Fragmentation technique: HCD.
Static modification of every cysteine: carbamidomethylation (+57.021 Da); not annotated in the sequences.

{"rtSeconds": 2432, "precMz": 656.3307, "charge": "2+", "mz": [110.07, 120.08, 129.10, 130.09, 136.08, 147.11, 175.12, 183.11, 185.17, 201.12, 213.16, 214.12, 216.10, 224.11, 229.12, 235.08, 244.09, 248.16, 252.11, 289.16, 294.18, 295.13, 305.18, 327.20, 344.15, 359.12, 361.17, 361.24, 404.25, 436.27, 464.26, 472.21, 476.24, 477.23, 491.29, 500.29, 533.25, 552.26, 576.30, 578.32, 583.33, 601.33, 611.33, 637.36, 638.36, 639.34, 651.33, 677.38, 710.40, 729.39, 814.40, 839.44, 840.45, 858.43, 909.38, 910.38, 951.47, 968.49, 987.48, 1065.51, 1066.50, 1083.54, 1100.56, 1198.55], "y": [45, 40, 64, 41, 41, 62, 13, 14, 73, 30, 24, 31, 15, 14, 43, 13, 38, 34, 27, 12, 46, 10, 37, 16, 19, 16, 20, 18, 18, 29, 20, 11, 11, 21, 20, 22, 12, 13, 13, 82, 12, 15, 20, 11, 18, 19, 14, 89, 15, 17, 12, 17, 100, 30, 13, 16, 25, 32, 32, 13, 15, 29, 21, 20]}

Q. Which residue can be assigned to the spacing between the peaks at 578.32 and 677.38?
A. The residue mass of valine (V) is 99.07, which matches the gap of 99.06.

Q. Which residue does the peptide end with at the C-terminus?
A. K, that is, lysine.

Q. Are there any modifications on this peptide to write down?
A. None.

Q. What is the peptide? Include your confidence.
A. LDDQYVSSVGTK [fairly confident]

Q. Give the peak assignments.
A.
129.10,y1-H2O
130.09,y1-NH3
136.08,imm. Y
147.11,y1
201.12,a2
216.10,internal DQ-CO
229.12,b2
244.09,internal DQ
248.16,y2
305.18,y3
344.15,b3
359.12,internal DDQ
404.25,y4
472.21,b4
476.24,y9-NH3²⁺
491.29,y5
578.32,y6
677.38,y7
840.45,y8
951.47,y9-NH3
1066.50,y10-NH3
1083.54,y10
1198.55,y11